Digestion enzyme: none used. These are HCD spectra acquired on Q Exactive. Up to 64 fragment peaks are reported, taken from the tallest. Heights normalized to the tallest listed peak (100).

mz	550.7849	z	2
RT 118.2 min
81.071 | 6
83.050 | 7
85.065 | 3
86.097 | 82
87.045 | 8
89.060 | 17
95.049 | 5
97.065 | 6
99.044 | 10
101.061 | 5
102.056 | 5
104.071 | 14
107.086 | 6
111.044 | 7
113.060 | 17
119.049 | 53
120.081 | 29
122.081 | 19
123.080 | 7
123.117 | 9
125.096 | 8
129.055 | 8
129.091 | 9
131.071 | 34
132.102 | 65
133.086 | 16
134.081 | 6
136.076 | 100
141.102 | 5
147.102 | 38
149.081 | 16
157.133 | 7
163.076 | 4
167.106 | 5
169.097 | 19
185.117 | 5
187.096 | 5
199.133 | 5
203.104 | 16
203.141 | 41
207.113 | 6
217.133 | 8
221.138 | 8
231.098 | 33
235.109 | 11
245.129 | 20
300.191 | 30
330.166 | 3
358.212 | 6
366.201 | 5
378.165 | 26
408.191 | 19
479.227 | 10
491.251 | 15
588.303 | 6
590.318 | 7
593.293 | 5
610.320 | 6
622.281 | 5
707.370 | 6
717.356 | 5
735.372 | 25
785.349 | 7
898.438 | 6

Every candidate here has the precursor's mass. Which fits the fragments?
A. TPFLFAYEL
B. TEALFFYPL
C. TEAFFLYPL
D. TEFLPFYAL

D - TEFLPFYAL. Count the b and y ions that match: 1 for A, 2 for B, 2 for C and 10 for D.

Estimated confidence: 0.99
Peak annotations:
  86.097 immonium L/I
  102.056 immonium E
  120.081 immonium F
  132.102 y1
  136.076 immonium Y
  203.104 a2
  203.141 y2
  207.113 int. YA-CO
  217.133 int. PF-CO
  231.098 b2
  235.109 int. YA
  245.129 int. PF
  358.212 int. FLP
  366.201 y3
  378.165 b3
  408.191 int. PFY
  479.227 int. PFYA
  491.251 b4
  588.303 b5
  610.320 y5
  717.356 b6-H2O
  735.372 b6
  898.438 b7